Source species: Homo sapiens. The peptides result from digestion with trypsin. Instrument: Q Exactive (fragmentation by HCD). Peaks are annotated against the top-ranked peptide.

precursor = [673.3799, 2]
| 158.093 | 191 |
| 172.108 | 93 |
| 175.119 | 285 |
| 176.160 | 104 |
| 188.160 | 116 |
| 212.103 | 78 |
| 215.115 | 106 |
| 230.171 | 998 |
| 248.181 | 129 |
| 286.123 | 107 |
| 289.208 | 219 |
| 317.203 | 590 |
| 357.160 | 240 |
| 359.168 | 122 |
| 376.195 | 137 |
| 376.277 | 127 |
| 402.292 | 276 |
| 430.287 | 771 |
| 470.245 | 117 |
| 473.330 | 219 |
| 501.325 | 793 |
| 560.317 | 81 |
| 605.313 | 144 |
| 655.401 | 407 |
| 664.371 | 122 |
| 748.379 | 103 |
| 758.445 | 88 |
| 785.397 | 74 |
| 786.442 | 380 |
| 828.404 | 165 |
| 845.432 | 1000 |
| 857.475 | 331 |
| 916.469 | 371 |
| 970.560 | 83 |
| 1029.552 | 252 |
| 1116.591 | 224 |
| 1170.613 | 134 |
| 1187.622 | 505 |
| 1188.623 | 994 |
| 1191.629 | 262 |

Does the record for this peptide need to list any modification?
Yes, it is modified: a TMT 6/10/11-plex tag on the N-terminus.

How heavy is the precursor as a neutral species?
In daltons, 1344.745, from (m/z − 1.00728) × 2.

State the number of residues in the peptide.
It contains 12 residues.

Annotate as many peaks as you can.
175.119 = y1 +R | 376.195 = y4 +GSG | 560.317 = y6 +AL | 748.379 = y8 +GM | 845.432 = y9 +P | 916.469 = y10 +A | 1029.552 = y11 +L | 317.203 = b1 +[TMT6plex]-S | 430.287 = b2 +L | 501.325 = b3 +A | 655.401 = b5 +PG | 786.442 = b6 +M | 857.475 = b7 +A | 970.560 = b8 +L | 158.093 = y1-NH3 | 215.115 = y2-NH3 | 359.168 = y4-NH3 | 828.404 = y9-NH3 | 289.208 = a1 | 402.292 = a2 | 473.330 = a3 | 758.445 = a6 | 664.371 = precursor-H2O++ | 286.123 = internal PGM | 357.160 = internal APGM | 470.245 = internal PGMAL | 230.171 = tag ion

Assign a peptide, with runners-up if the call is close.
[TMT6plex]-SLAPGMALGSGR (confidence 0.90)

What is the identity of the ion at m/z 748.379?
Ion: y8. m/z: 748.379. Corresponds to the last 8 residues (GMALGSGR), charge 1+.

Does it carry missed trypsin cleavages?
No, none.

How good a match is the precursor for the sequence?
Since the calculated m/z is 673.3766, the error works out to +4.9 ppm.